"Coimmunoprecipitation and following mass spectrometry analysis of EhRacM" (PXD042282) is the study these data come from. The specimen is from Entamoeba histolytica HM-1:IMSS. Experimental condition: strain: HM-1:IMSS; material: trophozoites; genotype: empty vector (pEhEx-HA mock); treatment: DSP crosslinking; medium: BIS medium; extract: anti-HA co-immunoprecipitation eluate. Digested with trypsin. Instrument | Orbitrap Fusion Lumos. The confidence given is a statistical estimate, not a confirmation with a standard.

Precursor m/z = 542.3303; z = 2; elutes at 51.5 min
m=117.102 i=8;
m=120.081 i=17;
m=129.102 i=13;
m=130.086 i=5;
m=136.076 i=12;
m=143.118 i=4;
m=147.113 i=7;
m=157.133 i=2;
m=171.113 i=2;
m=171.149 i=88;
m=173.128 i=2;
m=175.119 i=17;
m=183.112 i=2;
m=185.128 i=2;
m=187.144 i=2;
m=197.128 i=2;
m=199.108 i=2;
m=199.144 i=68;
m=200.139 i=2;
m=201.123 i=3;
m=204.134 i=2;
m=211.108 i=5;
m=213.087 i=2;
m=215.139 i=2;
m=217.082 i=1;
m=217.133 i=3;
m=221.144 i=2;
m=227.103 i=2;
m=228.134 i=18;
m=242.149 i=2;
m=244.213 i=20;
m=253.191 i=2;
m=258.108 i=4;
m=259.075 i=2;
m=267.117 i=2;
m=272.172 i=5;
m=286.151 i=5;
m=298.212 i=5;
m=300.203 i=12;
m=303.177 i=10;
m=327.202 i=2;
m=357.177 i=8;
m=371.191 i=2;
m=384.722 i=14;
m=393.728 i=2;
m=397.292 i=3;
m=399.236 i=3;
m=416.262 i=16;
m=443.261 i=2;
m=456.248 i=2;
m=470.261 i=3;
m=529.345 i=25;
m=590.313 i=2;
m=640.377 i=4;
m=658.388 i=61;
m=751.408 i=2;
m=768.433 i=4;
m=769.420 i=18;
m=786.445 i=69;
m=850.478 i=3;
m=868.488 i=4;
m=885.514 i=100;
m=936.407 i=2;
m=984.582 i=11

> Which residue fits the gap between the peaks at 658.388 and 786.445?
That is a gap of 128.057, so it matches glutamine (Q) (residue mass 128.059).

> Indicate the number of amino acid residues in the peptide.
It contains 9 residues.

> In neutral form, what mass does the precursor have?
M = (m/z − 1.00728) × 2 = 1082.646 Da.

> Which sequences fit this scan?
VVVQEIIQR
Certainty: 0.99

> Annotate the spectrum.
175.12 y1 +R, 303.18 y2 +Q, 416.26 y3 +I, 529.35 y4 +I, 658.39 y5 +E, 786.45 y6 +Q, 393.73 y6 2+, 885.51 y7 +V, 443.26 y7 2+, 984.58 y8 +V, 199.14 b2 +VV, 298.21 b3 +V, 286.15 y2-NH3, 399.24 y3-NH3, 640.38 y5-H2O, 768.43 y6-H2O, 769.42 y6-NH3, 384.72 y6-H2O 2+, 868.49 y7-NH3, 171.15 a2, 200.14 int. VQ-CO, 228.13 int. VQ, 242.15 int. IQ, 258.11 int. QE, 327.20 int. VVQ, 357.18 int. VQE, 371.19 int. QEI, 456.25 int. VVQE, 470.26 int. VQEI

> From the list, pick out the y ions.
y1, y2, y3, y4, y5, y6, y7 and y8.

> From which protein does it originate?
Galactose-inhibitable lectin small subunit, putative (EHI_159870, B1N2V4), residues 21 to 29.